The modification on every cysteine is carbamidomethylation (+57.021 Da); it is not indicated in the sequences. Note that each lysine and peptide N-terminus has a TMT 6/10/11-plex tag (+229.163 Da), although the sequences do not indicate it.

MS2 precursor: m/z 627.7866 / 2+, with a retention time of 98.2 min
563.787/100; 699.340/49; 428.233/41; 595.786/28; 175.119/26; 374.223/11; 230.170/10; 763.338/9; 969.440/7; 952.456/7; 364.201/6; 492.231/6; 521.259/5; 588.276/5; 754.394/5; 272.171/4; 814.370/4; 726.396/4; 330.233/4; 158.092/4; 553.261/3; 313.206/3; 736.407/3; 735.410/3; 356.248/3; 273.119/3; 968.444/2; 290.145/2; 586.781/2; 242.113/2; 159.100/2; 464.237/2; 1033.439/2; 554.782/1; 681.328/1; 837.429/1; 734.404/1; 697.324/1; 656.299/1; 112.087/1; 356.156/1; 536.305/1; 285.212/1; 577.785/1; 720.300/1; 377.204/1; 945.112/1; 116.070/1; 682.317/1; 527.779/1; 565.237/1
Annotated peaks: 112.087 (imm(R-17)) | 158.092 (y1-17) | 175.119 (y1) | 230.170 (tag ion) | 273.119 (y2-17) | 290.145 (y2) | 377.204 (b1) | 428.233 (b2-64) | 464.237 (a2) | 492.231 (b2) | 565.237 (y4) | 595.786 (parent-64^2) | 699.340 (y6-64) | 754.394 (b5-64) | 763.338 (y6) | 814.370 (y7-64)
Leading candidate: M[Oxidation]DPTQM[Oxidation]DR
Posterior probability: 0.90
Calculated mass: 1253.5583 Da
Mass error: +0.3 ppm
Share of listed intensity explained: 50%
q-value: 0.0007
Protein match: Uncharacterized protein (CHLRE_11g468850v5, A0A2K3D882)
Protein positions: 1-8
Neutral mass: 1253.559 Da

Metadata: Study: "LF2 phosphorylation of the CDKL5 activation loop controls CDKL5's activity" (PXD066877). The sample was sourced from Chlamydomonas reinhardtii. Experimental condition: method: TMT 6-plex, Q Exactive Plus. Proteins were subjected to digestion with trypsin. Ion dissociation was performed by HCD.